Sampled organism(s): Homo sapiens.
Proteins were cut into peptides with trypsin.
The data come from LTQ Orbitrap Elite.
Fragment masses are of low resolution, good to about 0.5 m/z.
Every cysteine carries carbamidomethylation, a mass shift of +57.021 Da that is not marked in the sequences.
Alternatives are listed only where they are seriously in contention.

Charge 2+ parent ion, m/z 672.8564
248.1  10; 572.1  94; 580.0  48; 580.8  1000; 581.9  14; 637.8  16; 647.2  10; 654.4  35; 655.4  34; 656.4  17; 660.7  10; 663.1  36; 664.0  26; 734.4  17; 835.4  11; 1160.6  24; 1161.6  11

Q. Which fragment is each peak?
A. y2 (248.1) | y11-H2O++ or y11-NH3++ (572.1) | y11++ (580.8) | y7 (734.4) | y8 (835.4) | y11 (1160.6) | y11 iso1 (1161.6)

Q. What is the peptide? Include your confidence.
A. ALPNNTSSSPQPK[Label:2H(4)]
Confidence: firm
Alternative assignments: none found

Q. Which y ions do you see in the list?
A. y2, y7, y8 and y11.

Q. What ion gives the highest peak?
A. m/z 580.8 is identified as y11++, representing the last 11 residues (PNNTSSSPQPK), charge 2+.